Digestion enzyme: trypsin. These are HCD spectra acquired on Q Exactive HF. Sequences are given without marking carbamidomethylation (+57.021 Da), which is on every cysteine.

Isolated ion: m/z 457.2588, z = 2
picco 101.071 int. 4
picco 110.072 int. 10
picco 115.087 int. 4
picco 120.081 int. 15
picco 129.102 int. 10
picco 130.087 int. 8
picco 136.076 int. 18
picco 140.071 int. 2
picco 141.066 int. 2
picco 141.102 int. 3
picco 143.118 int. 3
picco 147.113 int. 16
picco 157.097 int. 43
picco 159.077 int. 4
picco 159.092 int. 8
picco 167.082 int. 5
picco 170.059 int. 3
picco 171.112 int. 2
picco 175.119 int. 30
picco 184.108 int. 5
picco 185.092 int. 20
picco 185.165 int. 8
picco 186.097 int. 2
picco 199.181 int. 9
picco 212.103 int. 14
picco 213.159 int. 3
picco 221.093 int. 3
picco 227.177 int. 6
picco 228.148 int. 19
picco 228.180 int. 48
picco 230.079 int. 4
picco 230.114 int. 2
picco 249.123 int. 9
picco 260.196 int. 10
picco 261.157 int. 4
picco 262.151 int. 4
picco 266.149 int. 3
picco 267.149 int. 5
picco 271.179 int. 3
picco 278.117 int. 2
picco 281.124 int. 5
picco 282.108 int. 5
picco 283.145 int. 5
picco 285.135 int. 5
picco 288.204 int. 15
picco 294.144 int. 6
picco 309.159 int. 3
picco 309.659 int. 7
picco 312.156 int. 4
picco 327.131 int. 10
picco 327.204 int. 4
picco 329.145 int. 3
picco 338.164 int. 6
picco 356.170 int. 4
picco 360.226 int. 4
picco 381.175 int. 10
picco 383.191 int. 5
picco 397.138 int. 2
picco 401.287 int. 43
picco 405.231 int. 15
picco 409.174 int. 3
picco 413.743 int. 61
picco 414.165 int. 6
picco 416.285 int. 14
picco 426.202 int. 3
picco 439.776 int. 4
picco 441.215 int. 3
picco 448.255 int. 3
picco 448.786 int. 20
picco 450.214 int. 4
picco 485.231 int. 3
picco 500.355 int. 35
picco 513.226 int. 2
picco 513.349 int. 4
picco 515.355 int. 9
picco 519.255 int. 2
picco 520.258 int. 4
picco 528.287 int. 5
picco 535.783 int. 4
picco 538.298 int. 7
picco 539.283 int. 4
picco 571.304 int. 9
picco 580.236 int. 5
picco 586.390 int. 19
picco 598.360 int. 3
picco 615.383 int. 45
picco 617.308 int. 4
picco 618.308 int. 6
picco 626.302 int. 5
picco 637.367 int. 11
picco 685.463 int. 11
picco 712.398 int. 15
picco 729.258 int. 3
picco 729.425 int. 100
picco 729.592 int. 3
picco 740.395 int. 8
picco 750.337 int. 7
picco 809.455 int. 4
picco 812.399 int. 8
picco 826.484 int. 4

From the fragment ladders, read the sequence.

The neutral mass of the precursor (m/z 457.2588, 2+) is 912.503 Da.

Start at 19.018 (water plus a proton) and follow the y series from the C-terminus:
y1 175.119: +156.101 = R
y2 288.204: +113.085 = L/I
y3 401.287: +113.083 = L/I
y4 500.355: +99.068 = V
y5 615.383: +115.028 = D
y6 729.425: +114.042 = N
y7 826.484: +97.059 = P
MH+ exceeds the last y ion by 87.03, corresponding to S

b ladder (N-terminus first), start = proton (1.007):
b2 185.092: +184.085 = a gap that may be P + S (this step gives no order)
b4 414.165: +229.073 = a gap that may be D + N (this step gives no order)
b5 513.226: +99.061 = V
Taking water and the last b ion from MH+ leaves 382.27 = residues left unassigned

The peptide assignment is SPNDVLIR, for which the calculated mass is 912.503 Da. The masses do not tell L from I, so that choice is not read from the ladders.

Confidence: near certain, 99%
Annotated peaks: 157.097: a2, 167.082: b2-H2O, 175.119: y1, 184.108: int(PN-CO), 185.092: b2, 185.165: int(VL-CO), 186.097: b2+i, 199.181: int(LI-CO), 212.103: int(PN), 213.159: int(VL), 227.177: int(LI), 230.079: int(ND), 271.179: y2-NH3, 281.124: b3-H2O, 282.108: b3-NH3, 288.204: y2, 327.131: int(PND), 329.145: int(NDV), 397.138: b4-NH3, 401.287: y3, 405.231: y7-NH3(2+), 413.743: y7(2+), 414.165: b4, 426.202: int(PNDV), 448.255: precursor-H2O(2+), 500.355: y4, 513.226: b5, 539.283: int(PNDVL), 598.360: y5-NH3, 615.383: y5, 712.398: y6-NH3, 729.425: y6, 809.455: y7-NH3, 826.484: y7